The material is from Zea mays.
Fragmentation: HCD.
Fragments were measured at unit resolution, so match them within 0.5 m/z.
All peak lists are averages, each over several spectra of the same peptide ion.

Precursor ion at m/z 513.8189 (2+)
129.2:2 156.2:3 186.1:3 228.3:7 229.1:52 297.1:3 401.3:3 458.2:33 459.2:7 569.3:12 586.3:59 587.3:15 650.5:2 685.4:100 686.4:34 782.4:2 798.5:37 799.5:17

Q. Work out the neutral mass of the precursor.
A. 1025.623 Da. Working: subtract the proton mass 1.00728 from the m/z, then multiply by 2.

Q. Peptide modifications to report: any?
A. No, nothing to report.

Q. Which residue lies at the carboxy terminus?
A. R = arginine.

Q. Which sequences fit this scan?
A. DLIVQGLLR
Certainty: 0.99

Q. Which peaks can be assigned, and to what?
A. {"401.3": "y3", "458.2": "y4", "586.3": "y5", "685.4": "y6", "798.5": "y7", "229.1": "b2", "569.3": "b5", "459.2": "y4 isotope", "587.3": "y5 isotope", "686.4": "y6 isotope", "799.5": "y7 isotope"}

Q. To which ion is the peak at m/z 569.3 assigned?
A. m/z 569.3 = b5; the first 5 residues (DLIVQ), charge 1+.

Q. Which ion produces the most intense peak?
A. m/z 685.4 corresponds to y6, i.e. the last 6 residues (VQGLLR), charge 1+.

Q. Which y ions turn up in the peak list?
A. y3, y4, y5, y6 and y7.